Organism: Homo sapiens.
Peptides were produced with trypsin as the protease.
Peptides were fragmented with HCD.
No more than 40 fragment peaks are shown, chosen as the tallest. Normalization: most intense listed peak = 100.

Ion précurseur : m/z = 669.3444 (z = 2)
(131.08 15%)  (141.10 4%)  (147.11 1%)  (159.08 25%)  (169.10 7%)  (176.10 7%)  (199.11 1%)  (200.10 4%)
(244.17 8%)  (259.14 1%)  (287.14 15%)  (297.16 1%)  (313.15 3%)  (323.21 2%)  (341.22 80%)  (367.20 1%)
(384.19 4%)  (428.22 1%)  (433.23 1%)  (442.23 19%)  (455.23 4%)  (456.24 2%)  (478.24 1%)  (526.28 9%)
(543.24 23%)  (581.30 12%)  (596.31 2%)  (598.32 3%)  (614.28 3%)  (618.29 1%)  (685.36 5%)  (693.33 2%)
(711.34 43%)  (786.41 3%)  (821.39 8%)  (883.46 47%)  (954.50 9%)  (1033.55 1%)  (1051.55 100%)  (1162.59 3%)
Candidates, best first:
- SAQPAPTSAADPPK - secure, 99%
Theoretical neutral mass: 1336.6623 Da | Explained intensity: 85% | From protein: Vacuolar protein sorting-associated protein 37D (VPS37D, Q86XT2) | Measured neutral mass: 1336.674 Da
What each peak is: 1051.55 -> y11; 341.22 -> y3; 883.46 -> y9; 159.08 -> b2; 543.24 -> internal PTSAAD; 442.23 -> y9++; 287.14 -> b3; 131.08 -> a2; 581.30 -> y6-NH3; 526.28 -> y11++; 954.50 -> y10; 244.17 -> y2; 169.10 -> internal PA; 685.36 -> y7; 384.19 -> b4; 141.10 -> internal PA-CO; 200.10 -> internal AQ; 455.23 -> b5; 598.32 -> y6; 786.41 -> y8; 456.24 -> y4; 323.21 -> y3-H2O; 259.14 -> a3; 147.11 -> y1; 428.22 -> internal PTSAA; 297.16 -> internal AQP; 433.23 -> y9-H2O++; 199.11 -> internal PT; 367.20 -> internal PAPT